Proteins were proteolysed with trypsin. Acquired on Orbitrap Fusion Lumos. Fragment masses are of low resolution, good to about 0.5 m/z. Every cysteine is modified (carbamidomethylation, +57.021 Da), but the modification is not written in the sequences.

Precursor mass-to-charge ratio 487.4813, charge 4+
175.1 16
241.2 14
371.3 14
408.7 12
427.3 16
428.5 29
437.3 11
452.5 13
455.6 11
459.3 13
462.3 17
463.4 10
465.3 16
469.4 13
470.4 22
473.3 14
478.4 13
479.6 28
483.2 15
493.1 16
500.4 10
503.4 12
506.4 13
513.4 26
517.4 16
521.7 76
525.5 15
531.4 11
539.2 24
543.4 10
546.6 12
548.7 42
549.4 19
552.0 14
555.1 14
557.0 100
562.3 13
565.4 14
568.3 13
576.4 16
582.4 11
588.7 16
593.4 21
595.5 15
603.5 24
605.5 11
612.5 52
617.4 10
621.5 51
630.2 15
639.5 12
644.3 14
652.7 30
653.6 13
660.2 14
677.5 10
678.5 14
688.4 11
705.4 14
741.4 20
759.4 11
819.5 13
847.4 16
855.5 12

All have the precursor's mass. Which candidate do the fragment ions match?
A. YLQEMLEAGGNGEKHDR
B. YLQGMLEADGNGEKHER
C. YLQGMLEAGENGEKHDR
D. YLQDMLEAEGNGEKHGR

Answer: C

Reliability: 99%
Fragment matches: 175.1: y1, 427.3: y3, 741.4: y6, 855.5: y7, 493.1: y8^2+, 521.7: y9^2+, 557.0: y10^2+, 621.5: y11^2+, 462.3: b4, 593.4: b5, 612.5: y11-H2O^2+, 565.4: a5